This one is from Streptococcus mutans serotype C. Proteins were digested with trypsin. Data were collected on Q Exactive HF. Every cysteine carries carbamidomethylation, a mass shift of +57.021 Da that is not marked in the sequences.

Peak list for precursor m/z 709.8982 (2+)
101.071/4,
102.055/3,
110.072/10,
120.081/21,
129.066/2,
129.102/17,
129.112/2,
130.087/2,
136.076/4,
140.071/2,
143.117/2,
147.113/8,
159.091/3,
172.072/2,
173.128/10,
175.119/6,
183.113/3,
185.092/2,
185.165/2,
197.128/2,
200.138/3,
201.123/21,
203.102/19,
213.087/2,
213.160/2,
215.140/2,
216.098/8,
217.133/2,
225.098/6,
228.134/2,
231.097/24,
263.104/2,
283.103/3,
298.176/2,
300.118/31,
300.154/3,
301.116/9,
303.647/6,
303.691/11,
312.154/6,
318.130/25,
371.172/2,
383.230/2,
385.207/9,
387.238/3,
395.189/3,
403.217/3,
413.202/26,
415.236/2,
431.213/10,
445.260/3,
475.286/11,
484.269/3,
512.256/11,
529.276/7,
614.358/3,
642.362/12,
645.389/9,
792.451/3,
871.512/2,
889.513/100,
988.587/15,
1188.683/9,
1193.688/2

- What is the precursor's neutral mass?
  M = (m/z − 1.00728) × 2 = 1417.782 Da.

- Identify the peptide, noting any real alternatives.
  TESLVPFGLNITK (99%)

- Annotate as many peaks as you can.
  102.055 -> imm E, 120.081 -> imm F, 129.102 -> y1-H2O, 130.087 -> y1-NH3, 147.113 -> y1, 173.128 -> internal-SL-CO, 183.113 -> internal-SL-H2O, 185.165 -> internal-LV-CO, 197.128 -> internal-VP, 200.138 -> internal-LN-CO, 201.123 -> internal-SL, 203.102 -> a2, 213.087 -> b2-H2O, 213.160 -> internal-LV, 215.140 -> internal-IT, 228.134 -> internal-LN, 231.097 -> b2, 300.118 -> b3-H2O, 318.130 -> b3, 403.217 -> a4, 413.202 -> b4-H2O, 415.236 -> internal-PFGL, 431.213 -> b4, 445.260 -> y8++, 475.286 -> y4, 529.276 -> internal-PFGLN, 642.362 -> internal-PFGLNI, 645.389 -> y6, 792.451 -> y7, 871.512 -> y8-H2O, 889.513 -> y8, 988.587 -> y9, 1188.683 -> y11

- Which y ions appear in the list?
  y1, y4, y6, y7, y8, y9 and y11.